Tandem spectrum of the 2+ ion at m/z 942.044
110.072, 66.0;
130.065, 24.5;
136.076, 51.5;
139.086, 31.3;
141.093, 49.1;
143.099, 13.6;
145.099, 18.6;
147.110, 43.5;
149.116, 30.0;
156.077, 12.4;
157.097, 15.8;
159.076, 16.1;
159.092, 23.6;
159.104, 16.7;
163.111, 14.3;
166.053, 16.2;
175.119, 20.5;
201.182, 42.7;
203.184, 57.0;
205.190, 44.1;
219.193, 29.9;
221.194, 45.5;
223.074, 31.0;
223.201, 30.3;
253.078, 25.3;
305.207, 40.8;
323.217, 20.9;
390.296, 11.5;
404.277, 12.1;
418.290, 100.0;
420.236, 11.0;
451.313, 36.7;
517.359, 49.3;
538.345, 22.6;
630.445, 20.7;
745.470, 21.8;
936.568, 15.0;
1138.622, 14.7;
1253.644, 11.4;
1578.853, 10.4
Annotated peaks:
- y1, 451.31
- y2, 538.35
- y6, 936.57
- y8, 1138.62
- y9, 1253.64
- b1, 418.29
- b2, 517.36
- b3, 630.45
- b4, 745.47
- a1, 390.30
Proposed peptide: [iTRAQ8plex]-LVIN[Deamidated]SN[Deamidated]GDLISK[iTRAQ8plex] [very strong]
Mods: an iTRAQ 8-plex tag on the N-terminus, deamidation on N4, deamidation on N6 and an iTRAQ 8-plex tag on K12; Theoretical neutral mass: 1882.0873 Da; Intensity explained: 26%; Backbone bonds with an ion: 7 of 11; From protein: Integrin alpha 8 (C7M84_014185, A0A3R7QHL0); Protein's organism: Penaeus vannamei; Precursor neutral mass: 1882.073 Da

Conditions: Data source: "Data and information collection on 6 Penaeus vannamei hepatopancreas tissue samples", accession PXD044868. Taxon: Penaeus vannamei. Recorded for this sample: material: hepatopancreas; treatment: white spot syndrome virus infection; time: 12 h post infection. The peptides come from proteins digested with trypsin. Instrument: Q Exactive HF.